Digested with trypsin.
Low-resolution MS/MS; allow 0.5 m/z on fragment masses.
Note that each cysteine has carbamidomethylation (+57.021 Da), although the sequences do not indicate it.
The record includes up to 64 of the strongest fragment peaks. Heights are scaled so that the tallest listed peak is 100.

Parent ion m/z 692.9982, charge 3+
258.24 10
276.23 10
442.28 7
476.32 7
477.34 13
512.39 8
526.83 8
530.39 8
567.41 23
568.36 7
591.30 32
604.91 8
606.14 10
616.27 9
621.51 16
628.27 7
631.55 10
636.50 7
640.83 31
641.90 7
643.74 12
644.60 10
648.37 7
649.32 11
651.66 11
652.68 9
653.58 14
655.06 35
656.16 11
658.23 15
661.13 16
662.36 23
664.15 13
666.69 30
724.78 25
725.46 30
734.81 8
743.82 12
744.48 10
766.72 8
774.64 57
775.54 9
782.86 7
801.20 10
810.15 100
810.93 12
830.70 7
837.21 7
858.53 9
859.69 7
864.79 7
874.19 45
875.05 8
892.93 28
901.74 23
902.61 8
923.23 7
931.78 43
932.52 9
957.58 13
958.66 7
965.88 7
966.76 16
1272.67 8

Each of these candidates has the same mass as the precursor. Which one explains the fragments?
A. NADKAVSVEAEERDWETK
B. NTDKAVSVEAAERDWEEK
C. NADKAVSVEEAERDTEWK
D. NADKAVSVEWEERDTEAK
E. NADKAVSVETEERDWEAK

Option B. Number of matched b and y ions: 1 for A, 14 for B, 1 for C, 1 for D and 2 for E.

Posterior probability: 99%
Annotated peaks:
  276.23 y2
  591.30 y4
  567.41 y9^2+
  724.78 y12^2+
  774.64 y13^2+
  810.15 y14^2+
  874.19 y15^2+
  931.78 y16^2+
  621.51 y16^3+
  655.06 y17^3+
  530.39 b5
  743.82 b14^2+
  837.21 b15^2+
  901.74 b16^2+
  965.88 b17^2+
  258.24 y2-18
  442.28 b4-17
  512.39 b5-18
  734.81 b14-18^2+